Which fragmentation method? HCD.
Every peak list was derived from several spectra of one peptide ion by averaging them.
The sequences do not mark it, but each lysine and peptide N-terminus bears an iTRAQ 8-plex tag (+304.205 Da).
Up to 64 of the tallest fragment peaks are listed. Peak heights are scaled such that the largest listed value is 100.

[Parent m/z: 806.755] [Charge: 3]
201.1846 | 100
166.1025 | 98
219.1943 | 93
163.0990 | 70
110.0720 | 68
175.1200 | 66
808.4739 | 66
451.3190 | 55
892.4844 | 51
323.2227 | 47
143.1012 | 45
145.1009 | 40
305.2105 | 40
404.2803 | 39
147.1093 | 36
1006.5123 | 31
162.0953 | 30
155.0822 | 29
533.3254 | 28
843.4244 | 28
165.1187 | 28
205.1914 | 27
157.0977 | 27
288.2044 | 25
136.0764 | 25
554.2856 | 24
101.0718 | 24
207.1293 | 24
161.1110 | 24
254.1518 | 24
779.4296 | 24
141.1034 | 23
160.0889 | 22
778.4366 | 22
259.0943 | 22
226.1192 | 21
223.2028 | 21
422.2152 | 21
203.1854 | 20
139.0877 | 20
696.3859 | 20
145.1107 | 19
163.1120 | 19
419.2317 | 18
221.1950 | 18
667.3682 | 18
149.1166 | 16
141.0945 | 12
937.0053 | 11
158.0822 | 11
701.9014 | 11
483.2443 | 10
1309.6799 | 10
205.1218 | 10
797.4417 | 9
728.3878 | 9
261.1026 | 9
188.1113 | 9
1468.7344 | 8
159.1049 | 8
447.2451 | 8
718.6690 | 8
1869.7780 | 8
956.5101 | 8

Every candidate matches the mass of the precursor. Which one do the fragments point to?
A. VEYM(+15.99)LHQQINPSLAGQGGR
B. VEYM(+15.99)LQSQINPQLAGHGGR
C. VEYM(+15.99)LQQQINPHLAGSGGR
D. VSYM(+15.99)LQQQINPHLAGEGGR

B: VEYM(+15.99)LQSQINPQLAGHGGR. Matched ions (b and y): 6 for A, 11 for B, 7 for C and 4 for D.

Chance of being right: 99%
Fragment matches:
- immonium H, 110.0720
- y1, 175.1200
- y9, 892.4844
- tag ion, 305.2105
- b1, 404.2803
- y10, 1006.5123
- b2, 533.3254
- b4, 843.4244
- immonium Y, 136.0764
- y6, 554.2856
- immonium Q, 101.0718
- y15-H2O^2+, 779.4296
- b3, 696.3859
- y7, 667.3682
- y5, 483.2443
- b5, 956.5101